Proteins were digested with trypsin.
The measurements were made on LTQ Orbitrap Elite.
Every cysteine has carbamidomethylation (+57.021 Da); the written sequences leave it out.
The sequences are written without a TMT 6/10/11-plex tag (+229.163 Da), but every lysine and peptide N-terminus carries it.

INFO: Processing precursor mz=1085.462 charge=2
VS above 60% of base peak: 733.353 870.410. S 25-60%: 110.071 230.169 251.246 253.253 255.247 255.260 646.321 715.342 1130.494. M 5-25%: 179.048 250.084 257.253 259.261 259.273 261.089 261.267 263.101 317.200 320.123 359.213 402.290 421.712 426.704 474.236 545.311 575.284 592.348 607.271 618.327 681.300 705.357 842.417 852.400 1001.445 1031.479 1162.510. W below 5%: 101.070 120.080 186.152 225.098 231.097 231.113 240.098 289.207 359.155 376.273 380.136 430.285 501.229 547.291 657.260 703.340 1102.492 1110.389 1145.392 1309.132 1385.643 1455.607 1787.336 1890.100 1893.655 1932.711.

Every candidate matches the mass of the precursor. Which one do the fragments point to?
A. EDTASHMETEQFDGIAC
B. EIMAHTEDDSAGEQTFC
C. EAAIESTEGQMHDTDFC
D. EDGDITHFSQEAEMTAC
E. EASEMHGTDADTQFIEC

Selected: A, EDTASHMETEQFDGIAC. Totals of matched b and y ions: 10 for A, 2 for B, 3 for C, 4 for D and 3 for E.

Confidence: near certain, 99%
Fragment assignments: immonium Q at 101.070, immonium H at 110.071, immonium F at 120.080, y1 at 179.048, int SH at 225.098, tag ion at 230.169, int ET at 231.097, y2 at 250.084, int ME at 261.089, int FD at 263.101, int FDG at 320.123, int TEQ at 359.155, b1 at 359.213, b2 at 474.236, a3 at 547.291, b3 at 575.284, b9-H2O 2+ at 607.271, a4 at 618.327, b4 at 646.321, a5 at 705.357, b5-H2O at 715.342, b5 at 733.353, a6 at 842.417, b6-H2O at 852.400, b6 at 870.410, b7 at 1001.445, a8 at 1102.492, b8 at 1130.494